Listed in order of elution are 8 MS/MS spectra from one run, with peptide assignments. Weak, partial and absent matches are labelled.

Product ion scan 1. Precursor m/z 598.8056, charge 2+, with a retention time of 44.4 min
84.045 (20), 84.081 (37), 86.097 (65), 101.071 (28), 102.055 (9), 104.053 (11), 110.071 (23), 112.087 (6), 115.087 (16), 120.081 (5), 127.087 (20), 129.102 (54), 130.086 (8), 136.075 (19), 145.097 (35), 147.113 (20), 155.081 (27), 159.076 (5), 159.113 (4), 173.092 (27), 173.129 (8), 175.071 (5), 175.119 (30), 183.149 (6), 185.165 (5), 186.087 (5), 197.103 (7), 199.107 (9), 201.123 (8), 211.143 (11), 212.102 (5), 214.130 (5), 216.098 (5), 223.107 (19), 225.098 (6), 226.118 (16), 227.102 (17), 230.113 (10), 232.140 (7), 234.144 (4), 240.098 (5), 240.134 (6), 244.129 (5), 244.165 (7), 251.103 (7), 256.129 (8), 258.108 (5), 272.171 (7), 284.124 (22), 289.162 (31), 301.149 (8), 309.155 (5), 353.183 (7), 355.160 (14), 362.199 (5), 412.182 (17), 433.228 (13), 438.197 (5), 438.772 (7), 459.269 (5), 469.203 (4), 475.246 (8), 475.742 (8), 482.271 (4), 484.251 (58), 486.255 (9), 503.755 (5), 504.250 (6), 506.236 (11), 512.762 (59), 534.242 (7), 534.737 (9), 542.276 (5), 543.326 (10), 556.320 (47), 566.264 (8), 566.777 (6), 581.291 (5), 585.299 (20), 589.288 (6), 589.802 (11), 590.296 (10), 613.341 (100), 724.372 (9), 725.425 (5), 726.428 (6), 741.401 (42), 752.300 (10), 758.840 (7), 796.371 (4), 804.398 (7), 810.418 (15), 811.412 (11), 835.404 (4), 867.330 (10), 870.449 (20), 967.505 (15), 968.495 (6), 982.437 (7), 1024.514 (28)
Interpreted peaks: 175.119 y1, 232.140 y2, 289.162 y3, 459.269 y5, 556.320 y6, 613.341 y7, 741.401 y8, 870.449 y9, 484.251 y10++, 1024.514 y11, 512.762 y11++, 173.092 b2, 230.113 b3, 214.130 y2-H2O, 724.372 y8-NH3, 475.246 y10-H2O++, 475.742 y10-NH3++, 503.755 y11-H2O++, 504.250 y11-NH3++, 155.081 b2-H2O, 212.102 b3-H2O, 309.155 b4-H2O, 438.197 b5-H2O, 145.097 a2, 589.802 precursor-H2O++, 590.296 precursor-NH3++, 186.087 QG internal, 199.107 PE-CO internal, 226.118 AGP internal, 227.102 PE internal, 240.098 EQ-H2O internal, 258.108 EQ internal, 284.124 GPE internal, 355.160 PEQ internal, 412.182 GPEQ internal, 84.045 imm. E-H2O, 86.097 imm. L/I, 101.071 imm. Q, 102.055 imm. E, 112.087 imm. R-NH3
Sequences that fit:
1. TAGPEQGPGLGGR [secure, 99%]
Chemical formula: C49H81N17O18
Calculated monoisotopic mass: 1195.5945 Da
Intensity explained: 59%
Cleavages seen: 10 of 12
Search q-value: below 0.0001
Protein's organism: Homo sapiens
Observed mass: 1195.597 Da

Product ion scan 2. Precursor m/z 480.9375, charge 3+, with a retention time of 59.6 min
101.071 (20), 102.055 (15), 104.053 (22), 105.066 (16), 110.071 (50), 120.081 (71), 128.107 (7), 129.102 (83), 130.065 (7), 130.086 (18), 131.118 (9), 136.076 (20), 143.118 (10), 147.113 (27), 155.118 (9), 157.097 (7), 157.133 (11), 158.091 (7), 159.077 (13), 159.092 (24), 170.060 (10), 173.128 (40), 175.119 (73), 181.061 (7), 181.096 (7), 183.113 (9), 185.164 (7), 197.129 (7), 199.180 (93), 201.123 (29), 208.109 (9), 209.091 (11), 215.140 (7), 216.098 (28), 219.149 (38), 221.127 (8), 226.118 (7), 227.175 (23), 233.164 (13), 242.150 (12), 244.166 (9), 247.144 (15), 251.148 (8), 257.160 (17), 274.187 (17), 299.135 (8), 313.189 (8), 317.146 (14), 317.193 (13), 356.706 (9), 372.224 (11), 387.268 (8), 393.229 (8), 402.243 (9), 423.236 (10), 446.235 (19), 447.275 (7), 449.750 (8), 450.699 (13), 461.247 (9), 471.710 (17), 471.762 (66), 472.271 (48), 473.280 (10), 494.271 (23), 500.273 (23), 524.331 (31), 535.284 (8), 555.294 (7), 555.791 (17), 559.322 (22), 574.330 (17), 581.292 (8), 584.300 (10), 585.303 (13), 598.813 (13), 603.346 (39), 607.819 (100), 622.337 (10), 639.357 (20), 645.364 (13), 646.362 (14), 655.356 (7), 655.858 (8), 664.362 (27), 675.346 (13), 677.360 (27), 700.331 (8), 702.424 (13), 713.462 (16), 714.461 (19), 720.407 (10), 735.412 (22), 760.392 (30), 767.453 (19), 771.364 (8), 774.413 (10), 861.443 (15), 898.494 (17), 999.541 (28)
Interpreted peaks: 175.119 y1, 274.187 y2, 387.268 y3, 524.331 y4, 639.357 y5, 767.453 y6, 898.494 y7, 449.750 y7++, 999.541 y8, 500.273 y8++, 607.819 y10++, 664.362 y11++, 227.175 b2, 158.091 y1-NH3, 257.160 y2-NH3, 622.337 y5-NH3, 555.294 y9-H2O++, 555.791 y9-NH3++, 598.813 y10-H2O++, 655.356 y11-H2O++, 199.180 a2, 299.135 SQT-H2O internal, 317.146 SQT internal, 494.271 KDHL internal, 101.071 imm. Q, 104.053 imm. M, 110.071 imm. H, 655.858 y11-H2O++ M+1
Sequences that fit:
1. LLSQTMKDHLVR [secure, 99%]
Chemical formula: C62H109N19O18S
Calculated monoisotopic mass: 1439.7919 Da
Intensity explained: 37%
Cleavages seen: 10 of 11
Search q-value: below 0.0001
Observed mass: 1439.791 Da

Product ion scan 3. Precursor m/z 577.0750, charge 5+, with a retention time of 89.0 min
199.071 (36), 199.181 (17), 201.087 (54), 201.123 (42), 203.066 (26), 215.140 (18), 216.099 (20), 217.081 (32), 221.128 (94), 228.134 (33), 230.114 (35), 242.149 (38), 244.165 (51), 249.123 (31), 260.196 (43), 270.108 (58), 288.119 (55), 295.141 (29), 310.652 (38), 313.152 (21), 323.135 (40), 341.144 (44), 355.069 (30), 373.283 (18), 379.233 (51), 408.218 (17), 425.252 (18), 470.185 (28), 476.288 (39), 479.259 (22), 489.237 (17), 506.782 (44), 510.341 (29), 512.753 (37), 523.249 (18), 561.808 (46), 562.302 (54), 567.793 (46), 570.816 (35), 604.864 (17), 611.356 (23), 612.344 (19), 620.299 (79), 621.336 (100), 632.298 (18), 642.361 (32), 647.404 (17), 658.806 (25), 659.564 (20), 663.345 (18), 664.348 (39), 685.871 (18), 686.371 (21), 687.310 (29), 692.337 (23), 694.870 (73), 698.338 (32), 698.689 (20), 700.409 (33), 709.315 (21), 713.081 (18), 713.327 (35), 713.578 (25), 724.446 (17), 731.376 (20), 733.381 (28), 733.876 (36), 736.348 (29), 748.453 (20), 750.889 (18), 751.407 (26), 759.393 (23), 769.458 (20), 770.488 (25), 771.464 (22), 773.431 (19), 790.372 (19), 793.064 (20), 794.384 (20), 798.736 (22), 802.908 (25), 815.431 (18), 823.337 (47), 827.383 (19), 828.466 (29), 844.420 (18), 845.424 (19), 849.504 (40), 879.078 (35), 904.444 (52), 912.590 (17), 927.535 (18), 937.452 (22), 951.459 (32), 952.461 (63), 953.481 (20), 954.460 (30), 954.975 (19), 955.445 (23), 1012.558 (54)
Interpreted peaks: 260.196 y2, 373.283 y3, 510.341 y4, 647.404 y5, 748.453 y6, 849.504 y7, 425.252 y7++, 1012.558 y8, 506.782 y8++, 570.816 y9++, 621.336 y10++, 694.870 y11++, 759.393 y12++, 802.908 y13++, 954.460 y16++, 698.338 y18+++, 731.376 y19+++, 798.736 y21+++, 201.087 b2, 288.119 b3, 561.808 y9-H2O++, 562.302 y9-NH3++, 685.871 y11-H2O++, 750.889 y12-NH3++, 794.384 y13-NH3++, 270.108 b3-H2O, 341.144 b4-H2O, 470.185 b5-H2O, 230.114 ASA internal, 686.371 y11-H2O++ M+1
Sequences that fit:
1. EASAESDVGKSSESEFTQYTTHHILK [secure, 99%]
Chemical formula: C123H189N33O47
Calculated monoisotopic mass: 2880.3414 Da
Intensity explained: 35%
Cleavages seen: 18 of 25
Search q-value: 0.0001
Protein's organism: Homo sapiens
Observed mass: 2880.339 Da

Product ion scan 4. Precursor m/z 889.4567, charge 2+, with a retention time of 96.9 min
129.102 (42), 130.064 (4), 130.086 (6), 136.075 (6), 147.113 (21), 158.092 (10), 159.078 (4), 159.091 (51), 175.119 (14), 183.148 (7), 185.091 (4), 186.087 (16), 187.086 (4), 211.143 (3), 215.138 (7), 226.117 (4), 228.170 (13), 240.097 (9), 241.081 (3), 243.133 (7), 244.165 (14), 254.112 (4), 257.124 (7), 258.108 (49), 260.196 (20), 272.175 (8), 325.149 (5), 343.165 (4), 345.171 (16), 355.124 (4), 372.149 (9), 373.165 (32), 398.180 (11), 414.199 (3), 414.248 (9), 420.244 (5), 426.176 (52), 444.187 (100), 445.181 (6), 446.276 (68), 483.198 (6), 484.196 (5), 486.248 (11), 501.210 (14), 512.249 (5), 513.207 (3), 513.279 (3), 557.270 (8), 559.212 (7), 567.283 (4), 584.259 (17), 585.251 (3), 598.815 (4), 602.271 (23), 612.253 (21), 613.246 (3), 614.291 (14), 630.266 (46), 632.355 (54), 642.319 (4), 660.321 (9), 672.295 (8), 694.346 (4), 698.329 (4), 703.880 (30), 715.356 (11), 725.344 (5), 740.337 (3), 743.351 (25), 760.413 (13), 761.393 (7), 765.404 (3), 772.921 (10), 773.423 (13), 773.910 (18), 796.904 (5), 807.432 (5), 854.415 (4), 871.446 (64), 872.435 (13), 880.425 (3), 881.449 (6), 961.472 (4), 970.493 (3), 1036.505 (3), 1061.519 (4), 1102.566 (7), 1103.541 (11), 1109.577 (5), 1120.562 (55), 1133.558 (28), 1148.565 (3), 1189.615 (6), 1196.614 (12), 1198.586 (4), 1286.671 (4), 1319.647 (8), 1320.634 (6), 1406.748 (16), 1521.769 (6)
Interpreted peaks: 147.113 y1, 420.244 y4, 1109.577 y10, 1196.614 y11, 598.815 y11++, 1406.748 y13, 703.880 y13++, 1521.769 y14, 761.393 y14++, 796.904 y15++, 186.087 b2, 257.124 b3, 372.149 b4, 129.102 y1-H2O, 130.086 y1-NH3, 228.170 y2-H2O, 240.097 b3-NH3, 355.124 b4-NH3, 614.291 b12-H2O++, 158.092 a2
Sequences that fit:
1. NAADPISGDFKEISSVK [probable, 90%]
Chemical formula: C77H124N20O28
Calculated monoisotopic mass: 1776.8894 Da
Intensity explained: 18%
Cleavages seen: 7 of 16
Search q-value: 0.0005
Protein's organism: Homo sapiens
Observed mass: 1776.899 Da

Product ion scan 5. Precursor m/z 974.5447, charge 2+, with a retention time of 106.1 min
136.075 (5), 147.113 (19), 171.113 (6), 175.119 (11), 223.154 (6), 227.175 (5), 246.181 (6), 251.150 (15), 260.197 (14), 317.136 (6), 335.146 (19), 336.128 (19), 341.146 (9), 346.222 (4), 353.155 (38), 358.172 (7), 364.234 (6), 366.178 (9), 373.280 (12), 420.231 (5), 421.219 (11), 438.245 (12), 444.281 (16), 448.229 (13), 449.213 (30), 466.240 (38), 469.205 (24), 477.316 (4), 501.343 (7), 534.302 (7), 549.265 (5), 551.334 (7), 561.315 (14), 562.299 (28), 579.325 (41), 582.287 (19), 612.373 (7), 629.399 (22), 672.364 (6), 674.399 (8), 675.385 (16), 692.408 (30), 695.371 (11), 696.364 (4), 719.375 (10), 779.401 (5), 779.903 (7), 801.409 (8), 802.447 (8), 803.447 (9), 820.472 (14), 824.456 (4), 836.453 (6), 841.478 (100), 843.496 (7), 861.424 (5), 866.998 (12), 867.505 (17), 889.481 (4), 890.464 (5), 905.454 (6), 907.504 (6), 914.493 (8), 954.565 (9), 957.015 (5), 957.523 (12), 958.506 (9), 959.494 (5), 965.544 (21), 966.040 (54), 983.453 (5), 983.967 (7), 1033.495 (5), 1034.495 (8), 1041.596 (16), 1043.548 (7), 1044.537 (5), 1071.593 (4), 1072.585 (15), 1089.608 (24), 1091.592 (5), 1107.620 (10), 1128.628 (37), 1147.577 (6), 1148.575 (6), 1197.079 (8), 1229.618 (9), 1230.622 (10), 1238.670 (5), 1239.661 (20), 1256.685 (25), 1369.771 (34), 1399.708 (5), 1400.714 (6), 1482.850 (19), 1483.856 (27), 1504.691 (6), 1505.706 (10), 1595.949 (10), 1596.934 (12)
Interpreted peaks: 147.113 y1, 260.197 y2, 373.280 y3, 501.343 y4, 629.399 y5, 841.478 y7, 954.565 y8, 1041.596 y9, 1128.628 y10, 1256.685 y11, 1369.771 y12, 1482.850 y13, 1595.949 y14, 866.998 y15++, 353.155 b3, 466.240 b4, 579.325 b5, 692.408 b6, 820.472 b7, 907.504 b8, 1107.620 b10, 612.373 y5-NH3, 824.456 y7-NH3, 1238.670 y11-H2O, 1239.661 y11-NH3, 335.146 b3-H2O, 336.128 b3-NH3, 448.229 b4-H2O, 449.213 b4-NH3, 561.315 b5-H2O, 562.299 b5-NH3, 674.399 b6-H2O, 675.385 b6-NH3, 802.447 b7-H2O, 803.447 b7-NH3, 889.481 b8-H2O, 890.464 b8-NH3, 1089.608 b10-H2O, 779.401 b14-H2O++, 779.903 b14-NH3++, 438.245 a4, 551.334 a5, 965.544 precursor-H2O++, 966.040 precursor-NH3++, 223.154 HL-CO internal, 227.175 LL internal, 251.150 HL internal, 341.146 PDQ internal, 364.234 HLL internal, 469.205 PDQQ internal, 477.316 HLLL internal, 582.287 PDQQL internal, 695.371 PDQQLL internal, 867.505 y15++ M+1, 1483.856 y13 M+1
Sequences that fit:
1. QSHLLLQSSIPDQQLLK [uncertain, 50%]
2. QSHLLLQSSLPDQQLLK [uncertain, 50%]
The I/L forms fit the peaks equally well.
Observed mass: 1947.075 Da
Likely co-fragmented peptide: KGFSEGLWEIENNPTVK (2+, m/z 974.50): 246.181 y2, 444.281 y4, 549.265 b5, 672.364 y6, 719.375 b7, 801.409 y7, 905.454 b8, 914.493 y8, 1034.495 b9, 1147.577 b10, 1229.618 y10

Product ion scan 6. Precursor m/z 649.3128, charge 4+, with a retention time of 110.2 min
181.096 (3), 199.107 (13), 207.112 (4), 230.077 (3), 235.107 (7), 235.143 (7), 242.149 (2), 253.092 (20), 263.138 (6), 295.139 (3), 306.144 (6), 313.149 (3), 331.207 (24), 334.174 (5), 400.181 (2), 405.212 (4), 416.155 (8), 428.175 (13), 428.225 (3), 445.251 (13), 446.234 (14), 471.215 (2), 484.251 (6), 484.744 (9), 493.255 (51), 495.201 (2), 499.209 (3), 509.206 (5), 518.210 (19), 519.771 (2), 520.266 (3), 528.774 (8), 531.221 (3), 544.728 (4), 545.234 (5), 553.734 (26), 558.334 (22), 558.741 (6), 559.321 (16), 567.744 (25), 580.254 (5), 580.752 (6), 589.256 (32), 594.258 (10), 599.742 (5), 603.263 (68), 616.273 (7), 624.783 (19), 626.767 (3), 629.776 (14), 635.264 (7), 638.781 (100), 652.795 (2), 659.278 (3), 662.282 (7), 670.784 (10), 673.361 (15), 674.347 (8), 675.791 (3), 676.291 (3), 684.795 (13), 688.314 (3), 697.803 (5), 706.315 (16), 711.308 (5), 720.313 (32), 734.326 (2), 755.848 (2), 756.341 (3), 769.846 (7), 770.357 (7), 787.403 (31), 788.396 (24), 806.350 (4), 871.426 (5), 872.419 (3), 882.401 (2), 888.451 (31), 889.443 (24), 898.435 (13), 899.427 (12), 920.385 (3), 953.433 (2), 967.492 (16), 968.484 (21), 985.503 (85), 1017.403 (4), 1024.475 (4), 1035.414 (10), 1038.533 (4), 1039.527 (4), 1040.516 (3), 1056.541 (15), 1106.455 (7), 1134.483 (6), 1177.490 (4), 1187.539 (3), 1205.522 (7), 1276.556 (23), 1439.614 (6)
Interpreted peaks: 331.207 y3, 445.251 y4, 558.334 y5, 673.361 y6, 787.403 y7, 888.451 y8, 985.503 y9, 493.255 y9++, 1056.541 y10, 528.774 y10++, 968.484 y19++, 253.092 b2, 416.155 b3, 659.278 b5, 806.350 b6, 920.385 b8, 1035.414 b9, 518.210 b9++, 1134.483 b10, 567.744 b10++, 1205.522 b11, 603.263 b11++, 1276.556 b12, 638.781 b12++, 1439.614 b13, 720.313 b13++, 769.846 b14++, 428.225 y4-NH3, 871.426 y8-NH3, 967.492 y9-H2O, 484.251 y9-H2O++, 484.744 y9-NH3++, 1038.533 y10-H2O, 519.771 y10-H2O++, 520.266 y10-NH3++, 1017.403 b9-H2O, 509.206 b9-H2O++, 558.741 b10-H2O++, 594.258 b11-H2O++, 629.776 b12-H2O++, 711.308 b13-H2O++, 181.096 PT-H2O internal, 199.107 PT internal, 207.112 AY-CO internal, 230.077 ND internal, 235.107 AY internal, 235.143 YV-CO internal, 242.149 VAA internal, 263.138 YV internal, 295.139 PTN-H2O internal, 306.144 AAY internal, 313.149 PTN internal, 334.174 AYV internal, 400.181 DLNG internal, 405.212 VAAY internal, 428.175 PTND internal
Sequences that fit:
1. DHYKDFGGDVAAYVAPTNDLNGVR [secure, 99%]
Chemical formula: C114H168N32O38
Calculated monoisotopic mass: 2593.2197 Da
Intensity explained: 71%
Cleavages seen: 18 of 23
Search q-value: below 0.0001
Observed mass: 2593.222 Da

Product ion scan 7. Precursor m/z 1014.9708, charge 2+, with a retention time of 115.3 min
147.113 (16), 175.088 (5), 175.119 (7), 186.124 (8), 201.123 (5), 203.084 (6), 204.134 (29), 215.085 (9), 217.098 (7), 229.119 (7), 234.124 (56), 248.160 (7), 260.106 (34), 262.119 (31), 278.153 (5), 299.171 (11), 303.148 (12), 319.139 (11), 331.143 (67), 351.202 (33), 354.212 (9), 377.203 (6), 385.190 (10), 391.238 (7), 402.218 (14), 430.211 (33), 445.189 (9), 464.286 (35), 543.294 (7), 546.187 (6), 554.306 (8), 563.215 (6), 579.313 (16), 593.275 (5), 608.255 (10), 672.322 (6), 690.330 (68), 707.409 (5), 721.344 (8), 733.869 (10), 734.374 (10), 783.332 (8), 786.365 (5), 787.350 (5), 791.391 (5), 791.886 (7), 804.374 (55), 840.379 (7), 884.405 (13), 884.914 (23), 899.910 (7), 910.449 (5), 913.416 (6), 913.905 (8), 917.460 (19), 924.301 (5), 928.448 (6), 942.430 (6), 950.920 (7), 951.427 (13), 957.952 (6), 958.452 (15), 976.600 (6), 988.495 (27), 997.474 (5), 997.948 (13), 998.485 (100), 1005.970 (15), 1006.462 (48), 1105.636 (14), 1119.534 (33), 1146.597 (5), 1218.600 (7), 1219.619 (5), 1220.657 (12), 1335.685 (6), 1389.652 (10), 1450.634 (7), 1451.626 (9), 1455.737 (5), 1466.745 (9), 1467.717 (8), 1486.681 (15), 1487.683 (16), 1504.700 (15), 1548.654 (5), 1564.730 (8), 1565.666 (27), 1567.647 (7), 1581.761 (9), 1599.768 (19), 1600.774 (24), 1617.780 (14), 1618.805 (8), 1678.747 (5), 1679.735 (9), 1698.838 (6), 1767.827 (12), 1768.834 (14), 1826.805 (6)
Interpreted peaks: 147.113 y1, 204.134 y2, 351.202 y3, 464.286 y4, 579.313 y5, 707.409 y6, 976.600 y8, 1105.636 y9, 1220.657 y10, 1335.685 y11, 1466.745 y12, 733.869 y12++, 1581.761 y13, 791.391 y13++, 1767.827 y15, 884.405 y15++, 957.952 y16++, 262.119 b2, 319.139 b3, 563.215 b5, 924.301 b8, 1450.634 b12, 1565.666 b13, 783.332 b13++, 1678.747 b14, 913.416 b15++, 186.124 y2-H2O, 1564.730 y13-NH3, 546.187 b5-NH3, 234.124 a2, 1005.970 precursor-H2O++, 1006.462 precursor-NH3++, 734.374 y12++ M+1, 791.886 y13++ M+1, 884.914 y15++ M+1, 1451.626 b12 M+1, 1768.834 y15 M+1
Sequences that fit:
1. NFGEDMDDERLKDLFGK [secure, 99%]
Chemical formula: C87H133N23O31S
Calculated monoisotopic mass: 2027.9259 Da
Intensity explained: 38%
Cleavages seen: 15 of 16
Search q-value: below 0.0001
Observed mass: 2027.927 Da

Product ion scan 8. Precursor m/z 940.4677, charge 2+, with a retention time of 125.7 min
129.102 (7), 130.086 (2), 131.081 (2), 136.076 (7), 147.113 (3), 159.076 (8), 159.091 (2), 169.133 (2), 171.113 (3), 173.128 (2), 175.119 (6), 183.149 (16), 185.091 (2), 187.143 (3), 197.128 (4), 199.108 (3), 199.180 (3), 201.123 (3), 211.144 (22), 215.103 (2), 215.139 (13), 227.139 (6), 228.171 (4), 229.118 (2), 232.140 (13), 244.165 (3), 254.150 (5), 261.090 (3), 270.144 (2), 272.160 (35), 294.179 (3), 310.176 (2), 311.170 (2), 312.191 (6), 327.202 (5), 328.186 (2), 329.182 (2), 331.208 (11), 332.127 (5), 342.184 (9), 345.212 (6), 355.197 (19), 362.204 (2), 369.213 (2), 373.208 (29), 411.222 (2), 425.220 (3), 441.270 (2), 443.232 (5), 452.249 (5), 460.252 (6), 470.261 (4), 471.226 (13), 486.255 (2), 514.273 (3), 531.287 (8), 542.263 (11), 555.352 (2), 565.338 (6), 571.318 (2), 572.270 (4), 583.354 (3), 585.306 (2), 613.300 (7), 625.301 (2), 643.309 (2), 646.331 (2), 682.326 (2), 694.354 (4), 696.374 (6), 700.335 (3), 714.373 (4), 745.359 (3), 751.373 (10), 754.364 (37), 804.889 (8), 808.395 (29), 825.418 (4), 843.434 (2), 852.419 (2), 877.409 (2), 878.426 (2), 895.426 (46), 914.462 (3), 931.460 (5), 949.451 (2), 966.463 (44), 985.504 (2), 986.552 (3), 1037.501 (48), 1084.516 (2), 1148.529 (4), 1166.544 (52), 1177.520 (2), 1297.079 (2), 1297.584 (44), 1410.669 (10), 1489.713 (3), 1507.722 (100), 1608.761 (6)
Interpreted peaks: 175.119 y1, 232.140 y2, 331.208 y3, 460.252 y4, 531.287 y5, 694.354 y6, 751.373 y7, 808.395 y8, 895.426 y9, 966.463 y10, 1037.501 y11, 1166.544 y12, 1297.584 y13, 1410.669 y14, 1507.722 y15, 754.364 y15++, 1608.761 y16, 804.889 y16++, 159.076 b2, 272.160 b3, 373.208 b4, 470.261 b5, 843.434 b8, 914.462 b9, 985.504 b10, 877.409 y9-H2O, 1148.529 y12-H2O, 1489.713 y15-H2O, 745.359 y15-H2O++, 852.419 y17-H2O++, 254.150 b3-H2O, 355.197 b4-H2O, 452.249 b5-H2O, 565.338 b6-H2O, 696.374 b7-H2O, 825.418 b8-H2O, 131.081 a2, 244.165 a3, 345.212 a4, 931.460 precursor-H2O++, 171.113 GL internal, 183.149 PL-CO internal, 187.143 LT-CO internal, 197.128 LT-H2O internal, 199.108 TP internal, 201.123 EV-CO internal, 211.144 PL internal, 215.139 LT internal, 229.118 EV internal, 261.090 ME internal, 294.179 LTP-H2O internal, 312.191 LTP internal, 332.127 MEA internal, 342.184 PLM internal, 369.213 GLTP internal, 443.232 TPLM internal, 471.226 PLME internal, 542.263 PLMEA internal, 613.300 PLMEAA internal, 136.076 imm. Y
Sequences that fit:
1. TGLTPLMEAASGGYAEVGR [secure, 99%]
Chemical formula: C80H130N22O28S
Calculated monoisotopic mass: 1878.9146 Da
Intensity explained: 88%
Cleavages seen: 17 of 18
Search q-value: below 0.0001
Observed mass: 1878.921 Da

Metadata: The study covers Homo sapiens and Mus musculus. The digesting enzyme was trypsin. Mass spectrometer used: Q Exactive.